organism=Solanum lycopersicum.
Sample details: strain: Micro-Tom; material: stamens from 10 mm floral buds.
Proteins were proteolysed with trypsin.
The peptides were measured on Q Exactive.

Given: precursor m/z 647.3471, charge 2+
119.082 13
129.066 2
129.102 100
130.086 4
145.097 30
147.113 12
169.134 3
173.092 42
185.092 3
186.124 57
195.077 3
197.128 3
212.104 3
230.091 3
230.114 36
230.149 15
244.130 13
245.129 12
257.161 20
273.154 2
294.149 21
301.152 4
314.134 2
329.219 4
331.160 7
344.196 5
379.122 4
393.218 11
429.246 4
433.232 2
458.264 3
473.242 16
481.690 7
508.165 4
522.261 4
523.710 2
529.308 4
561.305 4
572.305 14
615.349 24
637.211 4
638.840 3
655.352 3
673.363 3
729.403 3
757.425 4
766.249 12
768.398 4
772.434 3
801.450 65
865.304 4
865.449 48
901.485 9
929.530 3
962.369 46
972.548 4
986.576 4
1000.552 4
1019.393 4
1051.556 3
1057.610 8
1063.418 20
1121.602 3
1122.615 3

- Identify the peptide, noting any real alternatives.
  TAAGKPFVEVM(+15.99)K [firm]

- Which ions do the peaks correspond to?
  147.113 = y1 | 294.149 = y2 | 393.218 = y3 | 522.261 = y4 | 768.398 = y6 | 865.449 = y7 | 433.232 = y7^2+ | 1121.602 = y10 | 561.305 = y10^2+ | 173.092 = b2 | 244.130 = b3 | 301.152 = b4 | 429.246 = b5 | 673.363 = b7 | 772.434 = b8 | 901.485 = b9 | 1000.552 = b10 | 129.102 = y1-H2O | 130.086 = y1-NH3 | 230.149 = y2-CH4SO | 329.219 = y3-CH4SO | 458.264 = y4-CH4SO | 801.450 = y7-CH4SO | 986.576 = y9-CH4SO | 1057.610 = y10-CH4SO | 529.308 = y10-CH4SO^2+ | 655.352 = b7-H2O | 145.097 = a2 | 273.154 = a4 | 972.548 = a10 | 615.349 = parent-CH4SO^2+ | 638.840 = parent-NH3^2+ | 257.161 = AGK internal | 344.196 = PFV internal | 473.242 = PFVE internal | 572.305 = PFVEV internal | 1122.615 = y10 13C

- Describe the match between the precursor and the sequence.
  Calculated m/z: 647.3472; error: -0.2 ppm.